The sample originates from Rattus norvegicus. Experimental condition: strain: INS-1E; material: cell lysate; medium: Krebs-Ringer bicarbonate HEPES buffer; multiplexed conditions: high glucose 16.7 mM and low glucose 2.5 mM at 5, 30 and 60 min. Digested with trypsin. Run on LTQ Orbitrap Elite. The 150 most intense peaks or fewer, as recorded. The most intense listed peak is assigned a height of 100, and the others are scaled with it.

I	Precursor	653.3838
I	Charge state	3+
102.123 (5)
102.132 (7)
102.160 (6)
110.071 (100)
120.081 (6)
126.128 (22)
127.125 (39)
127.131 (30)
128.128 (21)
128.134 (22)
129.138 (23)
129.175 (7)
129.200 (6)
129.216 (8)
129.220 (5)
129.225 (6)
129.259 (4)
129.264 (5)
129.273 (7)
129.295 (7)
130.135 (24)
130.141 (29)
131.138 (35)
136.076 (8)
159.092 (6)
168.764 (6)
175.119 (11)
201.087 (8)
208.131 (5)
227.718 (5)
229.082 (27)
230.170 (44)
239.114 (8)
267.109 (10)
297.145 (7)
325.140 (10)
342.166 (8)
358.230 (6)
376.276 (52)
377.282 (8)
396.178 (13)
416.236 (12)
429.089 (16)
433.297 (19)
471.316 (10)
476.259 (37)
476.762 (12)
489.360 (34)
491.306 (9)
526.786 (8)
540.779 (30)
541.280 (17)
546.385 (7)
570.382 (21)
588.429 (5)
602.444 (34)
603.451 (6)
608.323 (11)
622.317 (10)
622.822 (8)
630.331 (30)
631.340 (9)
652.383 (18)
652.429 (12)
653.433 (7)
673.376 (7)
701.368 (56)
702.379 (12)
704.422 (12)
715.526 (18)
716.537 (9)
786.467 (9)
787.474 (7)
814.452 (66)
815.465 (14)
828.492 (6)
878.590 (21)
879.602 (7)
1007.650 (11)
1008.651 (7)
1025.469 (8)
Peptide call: [+229.1629]-ADVDAIHEYLLLK[+229.1629] (prob. 99%)
Bonds covered: 10 of 12
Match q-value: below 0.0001
Identified fragments: y1 +K[+229.1629] (376.276), y2 +L (489.360), y3 +L (602.444), y4 +L (715.526), y5 +Y (878.590), b2 +[+229.1629]-AD (416.236), b4 +VD (630.331), b5 +A (701.368), b6 +I (814.452), b7 2+ +H (476.259), b8 2+ +E (540.779), b9 2+ +Y (622.317), a5 (673.376), HE-CO internal (239.114), HE internal (267.109), Imm-H (110.071), Imm-Y (136.076), intact tag (230.170), tag reporter (126.128), tag reporter (127.125), tag reporter (127.131), tag reporter (128.128), tag reporter (128.134), tag reporter (129.138), tag reporter (130.135), tag reporter (130.141), tag reporter (131.138), y1 M+1 (377.282), b7 2+ M+1 (476.762), b8 2+ M+1 (541.280), y3 M+1 (603.451), b9 2+ M+1 (622.822), b4 M+1 (631.340)